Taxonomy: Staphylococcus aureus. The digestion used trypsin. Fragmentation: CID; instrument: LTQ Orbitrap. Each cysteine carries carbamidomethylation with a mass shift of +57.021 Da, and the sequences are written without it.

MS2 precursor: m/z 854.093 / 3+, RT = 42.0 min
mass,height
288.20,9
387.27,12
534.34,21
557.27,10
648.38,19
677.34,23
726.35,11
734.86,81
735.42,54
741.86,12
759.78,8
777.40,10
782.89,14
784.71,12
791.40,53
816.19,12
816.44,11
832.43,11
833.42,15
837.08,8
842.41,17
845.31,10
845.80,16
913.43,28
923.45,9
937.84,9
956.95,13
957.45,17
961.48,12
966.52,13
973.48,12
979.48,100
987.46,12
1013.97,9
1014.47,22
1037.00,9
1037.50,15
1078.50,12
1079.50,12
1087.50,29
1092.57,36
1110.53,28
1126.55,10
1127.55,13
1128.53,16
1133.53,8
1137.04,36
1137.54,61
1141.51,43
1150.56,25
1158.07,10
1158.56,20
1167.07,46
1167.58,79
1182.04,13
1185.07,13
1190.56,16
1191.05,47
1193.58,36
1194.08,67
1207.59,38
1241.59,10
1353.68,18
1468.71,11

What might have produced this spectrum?
VQLFVEGHSENLDLEDSNFVLR
Confidence: 99%

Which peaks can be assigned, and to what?
288.20 (y2) | 387.27 (y3) | 534.34 (y4) | 648.38 (y5) | 735.42 (y6) | 979.48 (y8) | 1092.57 (y9) | 1207.59 (y10) | 987.46 (y17^2) | 1037.00 (y18^2) | 1110.53 (y19^2) | 1167.07 (y20^2) | 1126.55 (b10) | 1353.68 (b12) | 677.34 (b12^2) | 1468.71 (b13) | 734.86 (b13^2) | 791.40 (b14^2) | 913.43 (b16^2) | 956.95 (b17^2) | 1013.97 (b18^2) | 1087.50 (b19^2) | 1137.04 (b20^2) | 1193.58 (b21^2) | 832.43 (y7-H2O) | 833.42 (y7-NH3) | 961.48 (y8-H2O) | 1158.07 (y20-H2O^2) | 1158.56 (y20-NH3^2) | 726.35 (b13-NH3^2) | 782.89 (b14-NH3^2) | 1078.50 (b19-H2O^2) | 1128.53 (b20-NH3^2) | 1185.07 (b21-NH3^2) | 957.45 (b17^2 isotope) | 1037.50 (y18^2 isotope) | 1127.55 (b10 isotope) | 1137.54 (b20^2 isotope) | 1167.58 (y20^2 isotope) | 1194.08 (b21^2 isotope)